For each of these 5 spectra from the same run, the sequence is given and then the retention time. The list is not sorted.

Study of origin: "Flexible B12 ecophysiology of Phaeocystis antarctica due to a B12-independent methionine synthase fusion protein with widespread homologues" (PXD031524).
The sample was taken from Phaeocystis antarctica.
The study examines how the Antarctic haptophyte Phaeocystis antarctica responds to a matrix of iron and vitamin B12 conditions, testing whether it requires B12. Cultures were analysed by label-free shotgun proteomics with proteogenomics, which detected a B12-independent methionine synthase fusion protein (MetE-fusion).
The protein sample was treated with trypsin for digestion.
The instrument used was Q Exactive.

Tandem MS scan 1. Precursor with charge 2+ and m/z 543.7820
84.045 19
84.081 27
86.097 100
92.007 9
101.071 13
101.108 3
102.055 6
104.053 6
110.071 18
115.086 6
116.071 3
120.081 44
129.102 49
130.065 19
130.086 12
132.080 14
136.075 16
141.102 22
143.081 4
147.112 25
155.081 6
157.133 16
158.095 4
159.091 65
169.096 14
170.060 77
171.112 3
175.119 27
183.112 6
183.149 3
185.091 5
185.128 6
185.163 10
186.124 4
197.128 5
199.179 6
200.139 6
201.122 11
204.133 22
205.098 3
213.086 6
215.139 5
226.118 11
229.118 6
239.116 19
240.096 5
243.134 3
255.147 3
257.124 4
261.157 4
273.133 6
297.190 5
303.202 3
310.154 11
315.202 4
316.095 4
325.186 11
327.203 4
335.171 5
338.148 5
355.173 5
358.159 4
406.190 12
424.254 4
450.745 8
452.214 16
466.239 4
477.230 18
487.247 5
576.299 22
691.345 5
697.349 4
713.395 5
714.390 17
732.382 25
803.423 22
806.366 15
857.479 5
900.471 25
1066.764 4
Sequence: WPAGVVASDGK (prob. 99%)
Fragment matches: 147.112 y1, 204.133 y2, 406.190 y4, 477.230 y5, 239.116 y5^2, 576.299 y6, 732.382 y8, 803.423 y9, 900.471 y10, 450.745 y10^2, 355.173 b3, 129.102 y1-18, 130.086 y1-17, 186.124 y2-18, 714.390 y8-18, 226.118 PAG internal, 325.186 PAGV internal, 327.203 AGVV internal, 424.254 PAGVV internal, 84.081 immonium K-17, 101.108 immonium K, 159.091 immonium W
tR = 37.7 min

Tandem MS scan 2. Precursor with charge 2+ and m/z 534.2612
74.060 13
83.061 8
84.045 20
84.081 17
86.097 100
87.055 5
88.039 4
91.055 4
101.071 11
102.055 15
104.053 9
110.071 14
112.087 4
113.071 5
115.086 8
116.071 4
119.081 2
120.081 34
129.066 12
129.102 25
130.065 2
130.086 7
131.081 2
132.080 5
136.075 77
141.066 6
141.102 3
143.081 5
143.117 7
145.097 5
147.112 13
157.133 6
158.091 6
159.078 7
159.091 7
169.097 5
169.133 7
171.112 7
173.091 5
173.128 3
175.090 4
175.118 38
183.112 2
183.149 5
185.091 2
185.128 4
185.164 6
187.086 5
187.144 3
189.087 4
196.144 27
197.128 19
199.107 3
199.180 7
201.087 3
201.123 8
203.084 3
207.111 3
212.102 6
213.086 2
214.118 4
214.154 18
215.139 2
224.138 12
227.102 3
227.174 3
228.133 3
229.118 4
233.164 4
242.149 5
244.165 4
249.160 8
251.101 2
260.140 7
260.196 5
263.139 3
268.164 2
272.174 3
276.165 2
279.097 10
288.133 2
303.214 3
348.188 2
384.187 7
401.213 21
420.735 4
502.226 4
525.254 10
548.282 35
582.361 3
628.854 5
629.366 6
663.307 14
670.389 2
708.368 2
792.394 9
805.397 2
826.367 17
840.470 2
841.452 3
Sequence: QLYDFPER (prob. 99%)
Fragment matches: 175.118 y1, 401.213 y3, 548.282 y4, 663.307 y5, 826.367 y6, 242.149 b2, 158.091 y1-17, 384.187 y3-17, 224.138 b2-18, 502.226 b4-18, 101.071 a1, 214.154 a2, 525.254 precursor-18^2, 199.107 PE-28 internal, 227.102 PE internal, 251.101 YD-28 internal, 279.097 YD internal, 84.045 immonium E-18, 86.097 immonium L/I, 88.039 immonium D, 102.055 immonium E, 112.087 immonium R-17, 120.081 immonium F, 136.075 immonium Y
tR = 46.5 min

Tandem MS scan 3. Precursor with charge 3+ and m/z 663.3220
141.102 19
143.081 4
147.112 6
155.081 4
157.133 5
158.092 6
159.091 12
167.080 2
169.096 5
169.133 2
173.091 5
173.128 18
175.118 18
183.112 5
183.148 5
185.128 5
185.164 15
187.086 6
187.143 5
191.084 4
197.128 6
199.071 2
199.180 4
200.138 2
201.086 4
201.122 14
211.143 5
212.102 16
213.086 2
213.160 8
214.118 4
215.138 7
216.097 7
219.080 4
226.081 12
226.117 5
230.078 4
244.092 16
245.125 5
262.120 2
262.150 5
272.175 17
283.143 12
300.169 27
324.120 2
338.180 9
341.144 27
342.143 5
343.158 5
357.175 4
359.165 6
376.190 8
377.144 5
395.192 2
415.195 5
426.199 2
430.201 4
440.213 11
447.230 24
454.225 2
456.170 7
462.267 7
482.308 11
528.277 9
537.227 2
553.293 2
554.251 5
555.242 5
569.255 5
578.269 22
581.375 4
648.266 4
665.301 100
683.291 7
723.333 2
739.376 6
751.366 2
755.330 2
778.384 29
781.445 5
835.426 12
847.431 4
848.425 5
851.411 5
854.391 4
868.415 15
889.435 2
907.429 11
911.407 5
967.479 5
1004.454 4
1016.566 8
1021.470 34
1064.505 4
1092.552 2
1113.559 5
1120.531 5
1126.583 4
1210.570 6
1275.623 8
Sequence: IWLDPNEVNEISMANSR (prob. 99%)
Fragment matches: 175.118 y1, 262.150 y2, 376.190 y3, 447.230 y4, 578.269 y5, 665.301 y6, 778.384 y7, 907.429 y8, 1021.470 y9, 1120.531 y10, 300.169 b2, 528.277 b4, 739.376 b6, 868.415 b7, 967.479 b8, 1210.570 b10, 158.092 y1-17, 245.125 y2-17, 359.165 y3-17, 430.201 y4-17, 1064.505 b9-17, 272.175 a2, 173.128 IS-28 internal, 183.112 IS-18 internal, 191.084 SM-28 internal, 201.122 IS internal, 212.102 PN internal, 213.086 DP internal, 214.118 VN internal, 216.097 NE-28 internal, 219.080 SM internal, 226.081 NE-18 internal, 244.092 NE internal, 341.144 PNE internal, 343.158 NEV internal, 357.175 NEI internal, 415.195 WLD internal, 440.213 LDPN internal, 456.170 DPNE internal, 554.251 PNEVN internal, 159.091 immonium W
tR = 81.5 min

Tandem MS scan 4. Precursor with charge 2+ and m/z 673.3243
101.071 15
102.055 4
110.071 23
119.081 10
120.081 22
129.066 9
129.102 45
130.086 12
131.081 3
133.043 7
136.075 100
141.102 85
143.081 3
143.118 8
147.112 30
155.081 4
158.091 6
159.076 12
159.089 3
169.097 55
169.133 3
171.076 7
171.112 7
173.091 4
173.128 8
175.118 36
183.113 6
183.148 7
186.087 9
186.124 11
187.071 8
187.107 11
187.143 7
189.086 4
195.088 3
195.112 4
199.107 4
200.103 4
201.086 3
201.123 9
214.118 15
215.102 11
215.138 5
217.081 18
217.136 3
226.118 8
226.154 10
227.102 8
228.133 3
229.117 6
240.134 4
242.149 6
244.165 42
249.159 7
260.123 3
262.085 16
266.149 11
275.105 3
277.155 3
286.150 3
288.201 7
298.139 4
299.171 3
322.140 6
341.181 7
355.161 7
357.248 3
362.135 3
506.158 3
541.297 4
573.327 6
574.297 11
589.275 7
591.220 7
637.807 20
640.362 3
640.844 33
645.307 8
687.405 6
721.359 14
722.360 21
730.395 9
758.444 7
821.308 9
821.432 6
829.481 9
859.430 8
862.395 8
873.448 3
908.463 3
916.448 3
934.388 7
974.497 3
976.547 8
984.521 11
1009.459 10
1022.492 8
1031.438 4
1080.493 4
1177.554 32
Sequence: APPAFC(+57.02)DTELPK (prob. 99%)
Fragment matches: 147.112 y1, 244.165 y2, 357.248 y3, 862.395 y7, 1009.459 y8, 1080.493 y9, 1177.554 y10, 589.275 y10^2, 637.807 y11^2, 169.097 b2, 266.149 b3, 129.102 y1-18, 130.086 y1-17, 226.154 y2-18, 141.102 a2, 591.220 PAFC(+57.02)D internal, 102.055 immonium E, 120.081 immonium F, 133.043 immonium C(cam)
tR = 48.7 min

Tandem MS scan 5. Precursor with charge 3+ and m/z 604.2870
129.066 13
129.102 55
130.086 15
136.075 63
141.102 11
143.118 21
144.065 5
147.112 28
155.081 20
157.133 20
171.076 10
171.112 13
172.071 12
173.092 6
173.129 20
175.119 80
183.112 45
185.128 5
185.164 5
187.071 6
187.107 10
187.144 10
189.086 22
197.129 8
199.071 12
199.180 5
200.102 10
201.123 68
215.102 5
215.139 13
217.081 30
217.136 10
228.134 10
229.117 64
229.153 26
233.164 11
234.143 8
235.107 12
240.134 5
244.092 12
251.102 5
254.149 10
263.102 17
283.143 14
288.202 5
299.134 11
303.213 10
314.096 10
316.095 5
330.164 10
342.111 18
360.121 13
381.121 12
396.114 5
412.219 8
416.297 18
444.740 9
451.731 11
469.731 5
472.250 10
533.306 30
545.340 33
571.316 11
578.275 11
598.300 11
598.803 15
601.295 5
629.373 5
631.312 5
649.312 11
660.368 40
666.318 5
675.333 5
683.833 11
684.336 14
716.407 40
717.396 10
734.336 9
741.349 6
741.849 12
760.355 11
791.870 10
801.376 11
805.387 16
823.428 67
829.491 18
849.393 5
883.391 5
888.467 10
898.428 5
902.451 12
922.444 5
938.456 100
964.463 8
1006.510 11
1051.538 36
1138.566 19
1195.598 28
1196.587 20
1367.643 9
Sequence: LDTDGNGSIDYDELKR (prob. 99%)
Fragment matches: 175.119 y1, 303.213 y2, 416.297 y3, 545.340 y4, 660.368 y5, 823.428 y6, 412.219 y6^2, 938.456 y7, 469.731 y7^2, 1051.538 y8, 1138.566 y9, 1195.598 y10, 598.300 y10^2, 683.833 y12^2, 741.349 y13^2, 791.870 y14^2, 229.117 b2, 330.164 b3, 201.123 a2, 172.071 GN internal, 189.086 DT-28 internal, 199.071 DT-18 internal, 217.081 DT internal, 136.075 immonium Y, 598.803 y10^2 13C, 684.336 y12^2 13C
tR = 41.2 min